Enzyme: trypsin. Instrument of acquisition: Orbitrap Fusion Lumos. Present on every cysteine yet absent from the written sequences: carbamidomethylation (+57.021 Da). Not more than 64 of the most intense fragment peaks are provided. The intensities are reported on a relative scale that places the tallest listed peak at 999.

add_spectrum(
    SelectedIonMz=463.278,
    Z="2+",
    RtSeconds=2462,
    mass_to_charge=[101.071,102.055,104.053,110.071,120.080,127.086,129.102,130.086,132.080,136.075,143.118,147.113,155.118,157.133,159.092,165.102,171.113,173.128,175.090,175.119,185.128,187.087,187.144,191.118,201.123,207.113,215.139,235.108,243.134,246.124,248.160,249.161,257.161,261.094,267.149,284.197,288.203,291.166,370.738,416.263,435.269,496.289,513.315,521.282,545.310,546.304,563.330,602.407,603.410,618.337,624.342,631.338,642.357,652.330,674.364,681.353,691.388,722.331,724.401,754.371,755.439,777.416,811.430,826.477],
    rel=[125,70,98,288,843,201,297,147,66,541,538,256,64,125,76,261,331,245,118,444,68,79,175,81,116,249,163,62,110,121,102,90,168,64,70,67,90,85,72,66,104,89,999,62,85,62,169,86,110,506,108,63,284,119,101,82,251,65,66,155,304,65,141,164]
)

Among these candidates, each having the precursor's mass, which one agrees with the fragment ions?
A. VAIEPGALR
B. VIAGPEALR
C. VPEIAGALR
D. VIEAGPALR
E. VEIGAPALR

Option A: VAIEPGALR.

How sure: confident, 99%
Peak identities: y1 +R = 175.119, y2 +L = 288.203, y4 +GA = 416.263, y5 +P = 513.315, y5^2 = 257.161, y6 +E = 642.357, y7 +I = 755.439, y8 +A = 826.477, b2 +VA = 171.113, b3 +I = 284.197, y5-NH3 = 496.289, y6-H2O = 624.342, a2 = 143.118, imm(E) = 102.055